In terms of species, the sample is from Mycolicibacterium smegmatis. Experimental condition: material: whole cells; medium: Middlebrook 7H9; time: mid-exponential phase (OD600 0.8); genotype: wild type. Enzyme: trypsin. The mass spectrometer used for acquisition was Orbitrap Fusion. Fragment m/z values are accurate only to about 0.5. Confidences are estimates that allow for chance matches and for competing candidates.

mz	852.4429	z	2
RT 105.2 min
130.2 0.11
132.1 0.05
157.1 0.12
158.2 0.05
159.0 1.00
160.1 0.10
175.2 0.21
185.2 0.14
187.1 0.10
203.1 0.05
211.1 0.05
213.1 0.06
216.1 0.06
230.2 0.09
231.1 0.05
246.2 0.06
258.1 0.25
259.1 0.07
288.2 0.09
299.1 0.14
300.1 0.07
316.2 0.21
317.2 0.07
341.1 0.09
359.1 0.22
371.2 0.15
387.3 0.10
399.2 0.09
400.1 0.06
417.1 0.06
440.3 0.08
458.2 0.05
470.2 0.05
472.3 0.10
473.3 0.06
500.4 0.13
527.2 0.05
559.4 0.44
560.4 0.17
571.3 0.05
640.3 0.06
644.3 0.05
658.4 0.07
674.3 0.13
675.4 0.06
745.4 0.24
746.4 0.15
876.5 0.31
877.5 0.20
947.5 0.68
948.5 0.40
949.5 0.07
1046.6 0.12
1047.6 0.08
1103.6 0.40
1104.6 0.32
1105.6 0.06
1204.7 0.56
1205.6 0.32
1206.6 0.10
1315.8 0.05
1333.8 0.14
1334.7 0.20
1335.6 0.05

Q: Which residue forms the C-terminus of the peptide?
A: Residue: arginine (R).

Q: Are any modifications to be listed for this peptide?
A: Modifications to report: none.

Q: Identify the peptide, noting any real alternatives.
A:
1. LAWETGVAMADSLLAR | 99%

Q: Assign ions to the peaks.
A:
157.1: y1-H2O or a2
159.0: imm. W
175.2: y1
185.2: b2
246.2: y2
359.1: y3
371.2: b3
472.3: y4 or a4
500.4: b4
559.4: y5
560.4: y5 iso1
640.3: b6-H2O
658.4: b6
674.3: y6
675.4: y6 iso1
745.4: y7
876.5: y8
877.5: y8 iso1
947.5: y9
948.5: y9 iso1
1046.6: y10
1047.6: y10 iso1
1103.6: y11
1104.6: y11 iso1
1204.7: y12
1205.6: y12 iso1
1315.8: y13-H2O
1333.8: y13

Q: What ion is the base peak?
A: m/z 159.0 is imm. W: the immonium ion of tryptophan.